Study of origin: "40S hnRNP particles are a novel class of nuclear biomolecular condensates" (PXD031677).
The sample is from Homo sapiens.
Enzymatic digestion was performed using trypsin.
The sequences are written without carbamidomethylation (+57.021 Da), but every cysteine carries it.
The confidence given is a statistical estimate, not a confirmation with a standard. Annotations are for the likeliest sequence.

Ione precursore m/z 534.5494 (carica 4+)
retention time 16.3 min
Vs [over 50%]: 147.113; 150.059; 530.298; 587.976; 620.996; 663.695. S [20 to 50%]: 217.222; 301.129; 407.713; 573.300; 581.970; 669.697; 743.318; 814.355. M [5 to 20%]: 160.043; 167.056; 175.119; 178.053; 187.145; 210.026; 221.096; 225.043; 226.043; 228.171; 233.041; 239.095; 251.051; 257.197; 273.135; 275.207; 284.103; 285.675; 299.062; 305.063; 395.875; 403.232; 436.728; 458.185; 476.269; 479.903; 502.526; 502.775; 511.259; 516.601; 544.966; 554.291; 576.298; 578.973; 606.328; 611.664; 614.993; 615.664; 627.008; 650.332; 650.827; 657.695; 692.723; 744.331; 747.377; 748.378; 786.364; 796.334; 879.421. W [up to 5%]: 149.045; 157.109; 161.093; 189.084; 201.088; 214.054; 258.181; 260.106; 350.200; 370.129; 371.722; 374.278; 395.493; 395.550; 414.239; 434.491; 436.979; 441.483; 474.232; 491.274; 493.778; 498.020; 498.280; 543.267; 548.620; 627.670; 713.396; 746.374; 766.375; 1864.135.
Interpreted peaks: {"y1": 147.113, "y2-H2O": 257.197, "y2-NH3": 258.181, "y2": 275.207, "b5^2": 285.675, "b6^2": 350.200, "y3": 374.278, "b10^3": 395.875, "b7^2": 407.713, "b4": 414.239, "b14^3": 516.601, "p-NH3^4": 530.298, "b15^3": 554.291, "b16^3": 587.976, "b17^3": 620.996, "b18^3": 663.695}
Rank 1: RAVSREDSQRPGAHLTVKK
ID confidence: 0.99
PTMs: none
Explained intensity: 39%
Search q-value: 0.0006